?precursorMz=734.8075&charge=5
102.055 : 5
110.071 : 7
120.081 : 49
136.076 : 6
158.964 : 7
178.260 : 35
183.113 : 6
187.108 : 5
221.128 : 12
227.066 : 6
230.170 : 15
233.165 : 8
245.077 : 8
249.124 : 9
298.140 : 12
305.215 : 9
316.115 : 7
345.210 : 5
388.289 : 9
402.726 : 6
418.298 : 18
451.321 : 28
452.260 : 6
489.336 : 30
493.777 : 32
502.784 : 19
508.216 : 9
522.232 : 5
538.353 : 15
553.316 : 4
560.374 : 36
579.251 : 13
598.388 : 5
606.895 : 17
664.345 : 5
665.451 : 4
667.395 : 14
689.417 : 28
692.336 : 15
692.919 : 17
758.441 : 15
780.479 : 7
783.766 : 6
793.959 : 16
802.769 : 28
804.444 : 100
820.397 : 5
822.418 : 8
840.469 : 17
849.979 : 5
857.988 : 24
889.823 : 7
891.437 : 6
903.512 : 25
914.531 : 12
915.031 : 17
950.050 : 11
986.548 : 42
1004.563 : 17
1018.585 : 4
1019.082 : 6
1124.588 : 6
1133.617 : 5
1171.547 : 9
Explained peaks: 102.06 -> imm(E) | 110.07 -> imm(H) | 120.08 -> imm(F) | 221.13 -> TF-CO internal | 227.07 -> ED-H2O internal | 245.08 -> ED internal | 249.12 -> TF internal | 305.22 -> whole tag | 316.12 -> AED internal | 418.30 -> b1 | 451.32 -> y1 | 489.34 -> b2 | 522.23 -> PDTHA internal | 538.35 -> y2 | 560.37 -> b3 | 598.39 -> y5-NH3++ | 606.90 -> y5++ | 667.40 -> y3 | 689.42 -> b4 | 692.92 -> y7++ | 758.44 -> y8++ | 780.48 -> y4 | 783.77 -> y16+++ | 793.96 -> y9++ | 802.77 -> y17+++ | 804.44 -> b5 | 840.47 -> y18+++ | 857.99 -> y10++ | 903.51 -> b6 | 914.53 -> y11++ | 915.03 -> y11++ isotope | 950.05 -> y12++ | 986.55 -> b7-H2O | 1004.56 -> b7 | 1018.59 -> y13++ | 1019.08 -> y13++ isotope | 1133.62 -> b8-H2O
Ranking:
#1 [TMTpro]-LAAEDVTFIGPDTHAIQAMGDK[TMTpro]IESK[TMTpro], 0.99
Modifications: a TMTpro tag on the N-terminus, a TMTpro tag on K22 and a TMTpro tag on K26
Chemical formula: C144[13C]21H268N34[15N]6O50S
Error: +2.9 ppm
Bond coverage: 22 of 25
Measured neutral mass: 3669.001 Da
Order not fixed by the main ion series: P11-T13, G20-D21

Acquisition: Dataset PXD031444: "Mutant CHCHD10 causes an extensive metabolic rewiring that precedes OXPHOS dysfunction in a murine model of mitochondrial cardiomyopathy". The sample comes from Mus musculus. Sample conditions: material: heart. The peptides come from proteins digested with trypsin. Recorded with HCD fragmentation (instrument: Orbitrap Fusion Lumos).